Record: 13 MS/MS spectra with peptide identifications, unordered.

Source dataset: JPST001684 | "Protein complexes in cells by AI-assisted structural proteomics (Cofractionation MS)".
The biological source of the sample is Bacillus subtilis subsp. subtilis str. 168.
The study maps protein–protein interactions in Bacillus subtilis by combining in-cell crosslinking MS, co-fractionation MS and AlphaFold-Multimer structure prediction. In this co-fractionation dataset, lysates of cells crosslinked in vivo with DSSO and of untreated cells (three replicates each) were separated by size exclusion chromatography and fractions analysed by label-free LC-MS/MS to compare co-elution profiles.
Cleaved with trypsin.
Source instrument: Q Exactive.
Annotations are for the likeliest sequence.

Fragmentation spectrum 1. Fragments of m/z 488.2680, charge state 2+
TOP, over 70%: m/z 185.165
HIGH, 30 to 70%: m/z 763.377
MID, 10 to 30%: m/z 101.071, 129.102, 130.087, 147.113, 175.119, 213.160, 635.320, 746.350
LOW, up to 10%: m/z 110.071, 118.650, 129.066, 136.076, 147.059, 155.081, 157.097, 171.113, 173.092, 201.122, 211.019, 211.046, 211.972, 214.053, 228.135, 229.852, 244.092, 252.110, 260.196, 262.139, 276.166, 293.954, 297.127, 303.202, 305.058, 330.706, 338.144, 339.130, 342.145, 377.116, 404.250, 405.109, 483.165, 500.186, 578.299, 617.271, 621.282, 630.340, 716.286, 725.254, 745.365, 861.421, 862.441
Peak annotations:
- 185.165: a2
- 763.377: y7
- 746.350: y7-17
- 147.113: y1
- 635.320: y6
- 129.102: y1-18
- 213.160: b2
- 101.071: Q immonium
- 130.087: y1-17
- 303.202: y3
- 404.250: y4
- 862.441: y8
- 228.135: int(VQ)
- 745.365: y7-18
- 578.299: y5
- 157.097: int(GV)
Suggested sequence: LVQGC[+71.0371]TGVK (0.90)
Observed mass: 974.521 Da

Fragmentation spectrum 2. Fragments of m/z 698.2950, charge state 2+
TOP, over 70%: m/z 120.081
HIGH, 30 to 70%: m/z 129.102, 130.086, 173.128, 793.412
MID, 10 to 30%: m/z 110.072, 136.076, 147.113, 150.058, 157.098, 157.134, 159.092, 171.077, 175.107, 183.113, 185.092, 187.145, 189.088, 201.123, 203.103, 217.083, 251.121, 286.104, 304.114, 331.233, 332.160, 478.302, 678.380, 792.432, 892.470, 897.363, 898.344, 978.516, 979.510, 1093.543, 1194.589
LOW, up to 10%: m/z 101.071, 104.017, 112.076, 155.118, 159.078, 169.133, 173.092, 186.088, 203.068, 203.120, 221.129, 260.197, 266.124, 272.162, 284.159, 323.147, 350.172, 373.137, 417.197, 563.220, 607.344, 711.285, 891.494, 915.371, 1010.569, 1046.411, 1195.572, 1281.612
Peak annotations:
- 120.081: F immonium
- 175.107: a2
- 332.160: b3-18
- 110.072: H immonium
- 185.092: b2-18
- 159.092: W immonium
- 150.058: y1
- 203.103: b2
- 897.363: y7-18
- 898.344: y7-17
- 101.071: Q immonium
- 323.147: int(GHQ)
- 350.172: b3
- 915.371: y7
- 1046.411: y8
Suggested sequence: TTFMQEGHQWM (0.90)
Modified residues: none
Elemental formula: C61H86N16O18S2
Precursor error: +0.5 ppm
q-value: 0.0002
Observed mass: 1394.575 Da

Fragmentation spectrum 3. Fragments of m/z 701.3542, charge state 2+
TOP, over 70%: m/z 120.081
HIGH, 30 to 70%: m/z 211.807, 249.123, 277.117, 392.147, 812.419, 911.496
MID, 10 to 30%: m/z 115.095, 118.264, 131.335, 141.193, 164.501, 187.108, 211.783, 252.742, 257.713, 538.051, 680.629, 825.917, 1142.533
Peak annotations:
- 120.081: F immonium
- 249.123: a2
- 392.147: b3
- 812.419: y7
- 911.496: y8
- 277.117: b2
Suggested sequence: FEDVVGQEHITK (0.90)
Modified residues: none
Elemental formula: C62H96N16O21
Precursor error: +0.2 ppm
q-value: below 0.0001
Observed mass: 1400.694 Da

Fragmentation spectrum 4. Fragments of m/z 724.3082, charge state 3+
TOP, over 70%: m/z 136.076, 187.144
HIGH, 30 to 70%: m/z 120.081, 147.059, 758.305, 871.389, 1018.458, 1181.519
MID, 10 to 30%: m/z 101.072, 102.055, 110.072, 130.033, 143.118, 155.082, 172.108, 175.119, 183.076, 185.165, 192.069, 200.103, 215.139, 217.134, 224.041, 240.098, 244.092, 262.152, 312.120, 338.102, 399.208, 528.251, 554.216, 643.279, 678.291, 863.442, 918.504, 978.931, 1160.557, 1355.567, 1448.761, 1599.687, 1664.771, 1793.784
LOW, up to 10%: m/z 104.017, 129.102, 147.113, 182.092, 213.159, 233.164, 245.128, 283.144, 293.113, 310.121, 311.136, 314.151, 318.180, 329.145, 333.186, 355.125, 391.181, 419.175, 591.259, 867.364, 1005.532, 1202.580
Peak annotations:
- 136.076: Y immonium
- 120.081: F immonium
- 1018.458: y8
- 758.305: y6
- 871.389: y7
- 1181.519: y9
- 554.216: b5-18
- 1599.687: y12
- 1355.567: y10
- 217.134: int(PF-28)
- 643.279: y5
- 102.055: E immonium
- 175.119: y1
- 172.108: a2
- 101.072: a1
- 528.251: y4
- 110.072: H immonium
- 200.103: b2
- 262.152: y2
- 678.291: y10^2
- 312.120: b3-17
- 183.076: b2-17
- 244.092: int(QD)
- 399.208: y3
- 329.145: b3
- 419.175: int(PFC[+71.0371])
- 245.128: int(PF)
- 311.136: b3-18
- 182.092: b2-18
- 591.259: y9^2
Suggested sequence: QAEQDPFC[+71.0371]YFIDDEHSR (0.90)
Observed mass: 2169.903 Da

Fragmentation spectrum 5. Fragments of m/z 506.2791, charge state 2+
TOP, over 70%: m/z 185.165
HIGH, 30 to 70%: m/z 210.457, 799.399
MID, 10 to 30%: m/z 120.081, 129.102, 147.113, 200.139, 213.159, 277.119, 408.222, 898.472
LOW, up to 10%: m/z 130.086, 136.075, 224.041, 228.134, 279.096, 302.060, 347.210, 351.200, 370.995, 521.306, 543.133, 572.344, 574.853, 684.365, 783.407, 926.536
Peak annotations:
- 185.165: a2
- 799.399: y7
- 213.159: b2
- 408.222: y4
- 120.081: F immonium
- 129.102: y1-18
- 147.113: y1
- 898.472: y8
- 279.096: int(DY)
- 521.306: y5
- 351.200: y3
- 130.086: y1-17
- 684.365: y6
- 136.075: Y immonium
- 228.134: int(LGG)
Suggested sequence: LVDYLGGFK (0.99)
Modified residues: none
Elemental formula: C49H74N10O13
Precursor error: -0.0 ppm
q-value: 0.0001
Observed mass: 1010.544 Da

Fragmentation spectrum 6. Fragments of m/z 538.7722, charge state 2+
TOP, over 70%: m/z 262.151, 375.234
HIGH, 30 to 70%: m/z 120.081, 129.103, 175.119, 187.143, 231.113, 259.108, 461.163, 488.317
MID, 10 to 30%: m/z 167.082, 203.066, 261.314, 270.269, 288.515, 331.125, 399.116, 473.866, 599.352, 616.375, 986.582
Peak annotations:
- 262.151: y2
- 375.234: y3
- 120.081: F immonium
- 488.317: y4
- 175.119: y1
- 259.108: b2
- 231.113: a2
- 461.163: b4
- 616.375: y5
- 599.352: y5-17
- 331.125: int(SDQ)
- 203.066: int(SD)
Suggested sequence: (-17.03)-QFSDQLLSR (0.99)
Modified residues: cyclisation to pyroglutamate on the N-terminus
Elemental formula: C47H73N13O16
Precursor error: +0.0 ppm
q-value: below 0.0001
Observed mass: 1075.530 Da

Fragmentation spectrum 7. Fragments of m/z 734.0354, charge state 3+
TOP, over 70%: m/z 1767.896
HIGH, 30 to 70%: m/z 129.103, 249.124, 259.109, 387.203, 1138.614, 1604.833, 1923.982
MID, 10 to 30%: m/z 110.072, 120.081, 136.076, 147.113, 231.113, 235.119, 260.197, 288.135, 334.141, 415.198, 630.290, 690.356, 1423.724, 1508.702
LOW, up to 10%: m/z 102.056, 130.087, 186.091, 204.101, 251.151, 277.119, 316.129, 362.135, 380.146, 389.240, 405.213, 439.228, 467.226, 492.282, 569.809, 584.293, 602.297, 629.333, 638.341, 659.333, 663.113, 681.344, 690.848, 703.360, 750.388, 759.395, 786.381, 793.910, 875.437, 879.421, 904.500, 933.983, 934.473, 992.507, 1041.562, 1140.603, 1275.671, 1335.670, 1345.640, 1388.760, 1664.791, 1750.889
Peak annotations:
- 1767.896: y15
- 249.124: a2
- 1138.614: y10
- 1604.833: y14
- 1923.982: y17
- 129.103: y1-18
- 259.109: b2-18
- 136.076: Y immonium
- 120.081: F immonium
- 260.197: y2
- 147.113: y1
- 110.072: H immonium
- 334.141: b3
- 415.198: b4-18
- 235.119: int(HP)
- 277.119: b2
- 467.226: int(SELH)
- 316.129: b3-18
- 638.341: y11^2
- 1388.760: y12
- 904.500: y8
- 102.056: a1
- 130.087: y1-17
- 569.809: y10^2
- 629.333: y11-18^2
- 380.146: int(YSE)
- 1041.562: y9
- 251.151: int(LH)
- 1275.671: y11
- 362.135: int(YSE-18)
- 793.910: y14-18^2
- 933.983: y16^2
- 389.240: y3
Suggested sequence: EFGVYSELHPHTLTAEEIK (0.99)
Modified residues: none
Elemental formula: C100H150N24O32
Precursor error: -0.2 ppm
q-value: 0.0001
Observed mass: 2199.084 Da

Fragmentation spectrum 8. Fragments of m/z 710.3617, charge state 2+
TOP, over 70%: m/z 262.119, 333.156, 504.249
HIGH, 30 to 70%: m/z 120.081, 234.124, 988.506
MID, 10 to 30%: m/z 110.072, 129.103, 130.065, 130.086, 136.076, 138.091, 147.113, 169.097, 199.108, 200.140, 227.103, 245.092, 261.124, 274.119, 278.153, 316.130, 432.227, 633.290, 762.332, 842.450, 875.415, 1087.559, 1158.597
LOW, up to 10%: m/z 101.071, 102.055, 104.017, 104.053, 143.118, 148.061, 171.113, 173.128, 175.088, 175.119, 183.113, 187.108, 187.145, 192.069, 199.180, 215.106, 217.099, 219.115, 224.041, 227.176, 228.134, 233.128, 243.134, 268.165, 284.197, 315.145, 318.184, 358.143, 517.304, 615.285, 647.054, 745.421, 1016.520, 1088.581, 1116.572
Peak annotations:
- 333.156: b3
- 262.119: b2
- 504.249: y4
- 234.124: a2
- 120.081: F immonium
- 988.506: y8
- 129.103: y1-18
- 875.415: y7
- 278.153: y2
- 227.103: int(EP)
- 1158.597: y10
- 762.332: y6
- 432.227: b4
- 147.113: y1
- 245.092: b2-17
- 316.130: b3-17
- 633.290: y5
- 1087.559: y9
- 261.124: y2-17
- 199.108: int(EP-28)
- 130.086: y1-17
- 143.118: int(AV-28)
- 171.113: int(AV)
- 615.285: y5-18
- 315.145: b3-18
- 243.134: int(LE)
- 284.197: int(AVL)
- 199.180: int(LL-28)
- 358.143: int(PEM)
- 104.053: M immonium
- 102.055: E immonium
- 227.176: int(LL)
Suggested sequence: NFAVLLEEPEMK (0.99)
Modified residues: none
Elemental formula: C64H102N14O20S
Precursor error: -1.9 ppm
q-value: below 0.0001
Observed mass: 1418.709 Da

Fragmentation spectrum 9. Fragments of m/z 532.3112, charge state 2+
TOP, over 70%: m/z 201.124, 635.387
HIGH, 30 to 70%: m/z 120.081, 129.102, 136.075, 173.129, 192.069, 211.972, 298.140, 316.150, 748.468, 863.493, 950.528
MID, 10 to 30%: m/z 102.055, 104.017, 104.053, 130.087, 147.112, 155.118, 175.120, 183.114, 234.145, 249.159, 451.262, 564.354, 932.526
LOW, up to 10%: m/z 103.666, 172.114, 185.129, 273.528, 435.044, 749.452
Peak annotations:
- 635.387: y5
- 201.124: b2
- 136.075: Y immonium
- 863.493: y7
- 173.129: a2
- 316.150: b3
- 950.528: y8
- 748.468: y6
- 298.140: b3-18
- 175.120: y1
- 564.354: y4
- 451.262: y3
- 183.114: b2-18
- 932.526: y8-18
- 185.129: int(IA)
Suggested sequence: LSDIAILYR (0.99)
Modified residues: none
Elemental formula: C49H82N12O14
Precursor error: +0.5 ppm
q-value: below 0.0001
Observed mass: 1062.608 Da

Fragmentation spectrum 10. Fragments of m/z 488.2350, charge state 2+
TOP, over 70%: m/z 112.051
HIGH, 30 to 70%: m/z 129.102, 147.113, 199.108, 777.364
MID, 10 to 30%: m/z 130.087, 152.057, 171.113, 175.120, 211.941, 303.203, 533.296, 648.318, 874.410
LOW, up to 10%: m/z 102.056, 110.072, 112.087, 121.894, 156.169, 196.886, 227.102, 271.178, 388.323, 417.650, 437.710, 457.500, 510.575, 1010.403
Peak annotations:
- 147.113: y1
- 777.364: y7
- 129.102: y1-18
- 199.108: b2
- 171.113: a2
- 648.318: y6
- 130.087: y1-17
- 874.410: y8
- 533.296: y5
- 303.203: y3
- 437.710: y8^2
- 102.056: E immonium
- 227.102: int(PE)
Suggested sequence: TPEDTEGVK (0.99)
Modified residues: none
Elemental formula: C40H66N10O18
Precursor error: -0.2 ppm
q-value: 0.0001
Observed mass: 974.455 Da

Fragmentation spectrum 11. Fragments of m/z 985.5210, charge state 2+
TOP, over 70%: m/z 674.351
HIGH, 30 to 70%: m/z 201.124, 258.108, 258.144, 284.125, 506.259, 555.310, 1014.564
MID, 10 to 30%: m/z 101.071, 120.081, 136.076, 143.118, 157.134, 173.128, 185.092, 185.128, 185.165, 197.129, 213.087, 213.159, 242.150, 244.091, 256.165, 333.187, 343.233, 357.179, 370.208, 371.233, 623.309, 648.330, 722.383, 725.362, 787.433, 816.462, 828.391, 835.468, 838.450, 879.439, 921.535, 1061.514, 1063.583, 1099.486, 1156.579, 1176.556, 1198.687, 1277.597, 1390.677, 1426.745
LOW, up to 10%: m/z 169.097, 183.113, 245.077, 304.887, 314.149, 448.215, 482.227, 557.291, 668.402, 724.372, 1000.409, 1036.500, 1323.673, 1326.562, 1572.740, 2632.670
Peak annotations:
- 185.165: a2
- 879.439: y15^2
- 1063.583: y9
- 1426.745: y12
- 213.159: b2
- 722.383: y6
- 623.309: y5
- 371.233: y3-18
- 120.081: F immonium
- 835.468: y7
- 1036.500: b9
Suggested sequence: IVPSFSEFEVLVSM(+15.99)LTR (0.90)
Modified residues: oxidation on M14
Elemental formula: C90H144N20O27S
Precursor error: +2.2 ppm
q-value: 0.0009
Observed mass: 1969.027 Da

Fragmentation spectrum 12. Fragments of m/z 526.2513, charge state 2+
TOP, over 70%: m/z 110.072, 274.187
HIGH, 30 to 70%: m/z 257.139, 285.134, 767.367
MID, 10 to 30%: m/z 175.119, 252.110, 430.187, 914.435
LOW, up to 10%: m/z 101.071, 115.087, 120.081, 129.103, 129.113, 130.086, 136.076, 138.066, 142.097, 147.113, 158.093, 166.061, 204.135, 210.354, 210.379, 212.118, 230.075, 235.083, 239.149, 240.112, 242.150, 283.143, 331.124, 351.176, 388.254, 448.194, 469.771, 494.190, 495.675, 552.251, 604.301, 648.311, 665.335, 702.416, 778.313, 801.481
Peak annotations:
- 110.072: H immonium
- 274.187: y2
- 257.139: a2
- 285.134: b2
- 767.367: y6
- 914.435: y7
- 175.119: y1
- 430.187: b3-18
- 604.301: y5
- 778.313: b6
- 120.081: F immonium
- 136.076: Y immonium
- 158.093: y1-17
- 331.124: int(TND)
- 494.190: int(YTND)
- 448.194: b3
- 129.113: R immonium
- 230.075: int(ND)
Suggested sequence: HFYTNDVR (0.99)
Modified residues: none
Elemental formula: C47H66N14O14
Precursor error: -0.2 ppm
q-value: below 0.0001
Observed mass: 1050.488 Da

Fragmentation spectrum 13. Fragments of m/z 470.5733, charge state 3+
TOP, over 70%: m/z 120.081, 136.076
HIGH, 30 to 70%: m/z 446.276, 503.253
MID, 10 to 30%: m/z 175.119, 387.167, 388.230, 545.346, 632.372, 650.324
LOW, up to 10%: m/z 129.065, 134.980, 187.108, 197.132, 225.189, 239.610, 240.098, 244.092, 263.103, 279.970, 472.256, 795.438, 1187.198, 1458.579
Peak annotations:
- 120.081: F immonium
- 503.253: y4
- 388.230: y3
- 175.119: y1
- 387.167: b3-18
- 650.324: y5
- 263.103: int(FD)
- 240.098: b2-18
Suggested sequence: EQFIEIFDVNR (0.90)
Modified residues: none
Elemental formula: C64H96N16O20
Precursor error: -0.4 ppm
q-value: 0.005
Observed mass: 1408.698 Da